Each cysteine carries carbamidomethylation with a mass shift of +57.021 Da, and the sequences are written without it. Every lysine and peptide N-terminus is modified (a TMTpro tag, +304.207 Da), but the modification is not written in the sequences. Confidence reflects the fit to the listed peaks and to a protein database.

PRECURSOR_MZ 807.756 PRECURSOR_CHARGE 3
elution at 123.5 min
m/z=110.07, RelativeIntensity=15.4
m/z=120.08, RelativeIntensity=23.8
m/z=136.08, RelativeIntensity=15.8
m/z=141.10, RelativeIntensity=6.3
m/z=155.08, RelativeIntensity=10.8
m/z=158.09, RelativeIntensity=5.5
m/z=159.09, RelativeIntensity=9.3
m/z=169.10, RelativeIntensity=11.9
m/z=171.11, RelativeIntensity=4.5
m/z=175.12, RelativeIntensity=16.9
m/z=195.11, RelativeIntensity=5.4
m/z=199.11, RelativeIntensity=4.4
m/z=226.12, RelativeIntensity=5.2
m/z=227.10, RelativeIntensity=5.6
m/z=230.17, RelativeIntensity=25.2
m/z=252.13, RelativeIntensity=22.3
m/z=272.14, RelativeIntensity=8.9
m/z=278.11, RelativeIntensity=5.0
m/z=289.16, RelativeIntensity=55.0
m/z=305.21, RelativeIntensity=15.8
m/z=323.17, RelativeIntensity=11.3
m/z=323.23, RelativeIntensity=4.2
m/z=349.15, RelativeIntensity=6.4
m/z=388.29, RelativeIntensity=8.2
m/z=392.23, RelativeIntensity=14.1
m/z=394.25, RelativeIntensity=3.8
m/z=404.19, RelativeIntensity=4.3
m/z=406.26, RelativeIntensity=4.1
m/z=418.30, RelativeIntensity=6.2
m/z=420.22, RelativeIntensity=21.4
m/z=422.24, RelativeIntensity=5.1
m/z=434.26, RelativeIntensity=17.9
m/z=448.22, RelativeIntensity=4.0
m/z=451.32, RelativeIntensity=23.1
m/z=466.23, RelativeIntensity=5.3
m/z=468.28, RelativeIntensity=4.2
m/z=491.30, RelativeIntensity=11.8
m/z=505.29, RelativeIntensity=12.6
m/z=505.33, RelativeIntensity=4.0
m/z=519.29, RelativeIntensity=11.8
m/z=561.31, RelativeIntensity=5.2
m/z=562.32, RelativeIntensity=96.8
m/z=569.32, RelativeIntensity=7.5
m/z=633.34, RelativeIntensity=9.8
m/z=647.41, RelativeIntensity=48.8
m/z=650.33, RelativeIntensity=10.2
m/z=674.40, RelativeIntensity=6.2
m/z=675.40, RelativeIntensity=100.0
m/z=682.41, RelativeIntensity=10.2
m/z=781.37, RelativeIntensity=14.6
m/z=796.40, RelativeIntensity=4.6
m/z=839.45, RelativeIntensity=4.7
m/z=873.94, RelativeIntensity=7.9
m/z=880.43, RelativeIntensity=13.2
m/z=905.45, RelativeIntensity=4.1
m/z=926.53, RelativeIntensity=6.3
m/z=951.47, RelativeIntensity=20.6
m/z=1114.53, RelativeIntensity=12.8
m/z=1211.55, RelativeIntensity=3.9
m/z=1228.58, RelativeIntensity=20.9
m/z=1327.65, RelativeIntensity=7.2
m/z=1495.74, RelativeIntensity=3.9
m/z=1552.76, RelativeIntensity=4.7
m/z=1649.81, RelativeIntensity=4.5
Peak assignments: 175.12 [y1 +R]; 289.16 [y2 +N]; 404.19 [y3 +D]; 252.13 [y4 2+ +V]; 650.33 [y5 +F]; 781.37 [y6 +M]; 880.43 [y7 +V]; 951.47 [y8 +A]; 1114.53 [y9 +Y]; 1228.58 [y10 +N]; 1327.65 [y11 +V]; 1495.74 [y13 +PA]; 1552.76 [y14 +G]; 1649.81 [y15 +P]; 873.94 [y16 2+ +P]; 434.26 [b1 +E]; 505.29 [b2 +A]; 562.32 [b3 +G]; 675.40 [b4 +I]; 926.53 [b7 +PPG]; 158.09 [y1-NH3]; 272.14 [y2-NH3]; 1211.55 [y10-NH3]; 406.26 [a1]; 647.41 [a4]; 141.10 [int. PA-CO]; 155.08 [int. PG]; 169.10 [int. PA]; 171.11 [int. GI]; 195.11 [int. PP]; 226.12 [int. GPA]; 278.11 [int. NY]; 323.17 [int. PGPA]; 349.15 [int. NYA]; 420.22 [int. PPGPA]; 422.24 [int. PGPAV]; 448.22 [int. AVNY]; 519.29 [int. PPGPAV]; 120.08 [imm. F]; 136.08 [imm. Y]; 305.21 [cleaved tag]
First choice: EAGIPPGPAVNYAVMFVDNR
Match confidence: high, 99%
Elemental formula: C103[13C]7H170N26[15N]2O31S
Calculated mass: 2420.2483 Da
Intensity explained: 78%
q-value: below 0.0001
Source protein: Uncharacterized protein C19orf47 (C19orf47, Q8N9M1)
Residues: 54-73

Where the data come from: This one is from Homo sapiens. The protein sample was treated with trypsin for digestion. Setup: Orbitrap Exploris 480, HCD.